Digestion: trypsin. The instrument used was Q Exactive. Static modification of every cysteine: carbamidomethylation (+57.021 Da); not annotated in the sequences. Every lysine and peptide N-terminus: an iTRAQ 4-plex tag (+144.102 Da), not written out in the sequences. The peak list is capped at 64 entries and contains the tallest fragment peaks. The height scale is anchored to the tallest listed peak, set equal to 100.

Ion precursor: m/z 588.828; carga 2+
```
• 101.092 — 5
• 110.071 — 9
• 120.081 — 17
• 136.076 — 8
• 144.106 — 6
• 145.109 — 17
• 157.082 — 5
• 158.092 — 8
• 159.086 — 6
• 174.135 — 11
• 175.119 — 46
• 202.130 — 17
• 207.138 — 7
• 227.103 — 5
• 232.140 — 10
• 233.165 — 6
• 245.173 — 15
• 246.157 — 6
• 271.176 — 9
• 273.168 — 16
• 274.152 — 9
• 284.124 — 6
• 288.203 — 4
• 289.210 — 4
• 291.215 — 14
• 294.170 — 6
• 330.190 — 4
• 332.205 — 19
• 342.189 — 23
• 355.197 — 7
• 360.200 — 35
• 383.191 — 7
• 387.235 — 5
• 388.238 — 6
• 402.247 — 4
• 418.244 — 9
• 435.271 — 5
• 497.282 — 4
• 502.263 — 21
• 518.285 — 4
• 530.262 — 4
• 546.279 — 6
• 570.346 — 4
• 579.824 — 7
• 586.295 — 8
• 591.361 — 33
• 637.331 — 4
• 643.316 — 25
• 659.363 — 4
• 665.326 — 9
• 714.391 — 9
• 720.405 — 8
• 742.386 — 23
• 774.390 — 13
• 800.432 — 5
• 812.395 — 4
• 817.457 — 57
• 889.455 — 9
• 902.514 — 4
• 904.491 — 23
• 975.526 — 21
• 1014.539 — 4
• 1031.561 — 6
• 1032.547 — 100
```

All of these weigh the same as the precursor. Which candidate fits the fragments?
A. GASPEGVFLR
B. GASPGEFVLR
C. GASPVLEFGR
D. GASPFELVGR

Answer: A
Matching b and y ions: 15 for A, 11 for B, 9 for C and 9 for D.

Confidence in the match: 0.99
Matched peaks: imm(F) 120.081, whole tag 145.109, y1-NH3+ 158.092, a1+ 174.135, y1+ 175.119, b1+ 202.130, int. PE 227.103, a2+ 245.173, y2-NH3+ 271.176, b2+ 273.168, int. PEG 284.124, y2+ 288.203, a3+ 332.205, b3-H2O+ 342.189, b3+ 360.200, int. PEGV 383.191, y3-NH3+ 418.244, y3+ 435.271, int. PEGVF 530.262, precursor-H2O++ 579.824, b5+ 586.295, y5+ 591.361, b6+ 643.316, a7+ 714.391, y6+ 720.405, b7+ 742.386, y7-NH3+ 800.432, y7+ 817.457, b8+ 889.455, y8+ 904.491, y9+ 975.526